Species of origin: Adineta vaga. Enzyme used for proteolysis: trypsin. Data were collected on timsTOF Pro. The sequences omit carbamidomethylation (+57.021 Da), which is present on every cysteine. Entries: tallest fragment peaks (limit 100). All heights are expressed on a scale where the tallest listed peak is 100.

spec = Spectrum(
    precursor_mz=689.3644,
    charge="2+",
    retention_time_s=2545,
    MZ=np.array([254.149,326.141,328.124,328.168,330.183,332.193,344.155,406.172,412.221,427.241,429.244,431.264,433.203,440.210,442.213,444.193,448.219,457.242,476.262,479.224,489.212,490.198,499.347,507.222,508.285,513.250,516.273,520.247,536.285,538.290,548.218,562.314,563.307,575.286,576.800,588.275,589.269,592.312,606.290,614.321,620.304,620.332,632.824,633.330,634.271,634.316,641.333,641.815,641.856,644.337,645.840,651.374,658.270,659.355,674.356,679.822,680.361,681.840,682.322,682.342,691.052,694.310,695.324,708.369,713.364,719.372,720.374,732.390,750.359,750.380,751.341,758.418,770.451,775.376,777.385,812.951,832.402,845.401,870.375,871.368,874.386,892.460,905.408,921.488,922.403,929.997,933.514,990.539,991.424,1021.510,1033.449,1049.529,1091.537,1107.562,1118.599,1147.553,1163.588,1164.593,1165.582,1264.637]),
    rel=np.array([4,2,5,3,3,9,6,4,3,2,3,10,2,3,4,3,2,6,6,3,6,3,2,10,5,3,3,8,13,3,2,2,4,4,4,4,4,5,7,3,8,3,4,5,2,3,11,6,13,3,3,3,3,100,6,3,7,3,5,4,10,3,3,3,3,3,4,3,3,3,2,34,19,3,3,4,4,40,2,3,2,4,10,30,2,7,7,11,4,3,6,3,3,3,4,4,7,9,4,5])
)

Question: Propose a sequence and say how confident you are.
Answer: ITGGQYVPMVNAK
Estimated probability: 99%

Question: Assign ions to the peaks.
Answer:
b3-H2O	254.15
int(VPM)	328.17
y6(2+)	330.18
y3	332.19
int(TGGQ)	344.16
int(GGQY)	406.17
int(VPMV)	427.24
a5	429.24
y4	431.26
b5-NH3	440.21
int(PMVN)	442.21
int(GQYV)	448.22
b5	457.24
int(PMVNA)	513.25
a6	592.31
b6	620.30
y12(2+)	632.82
y12(2+) iso1	633.33
y6	659.36
parent-H2O(2+)	680.36
b7	719.37
y7	758.42
y8	921.49
y11	1163.59
y11 iso1	1164.59
y12	1264.64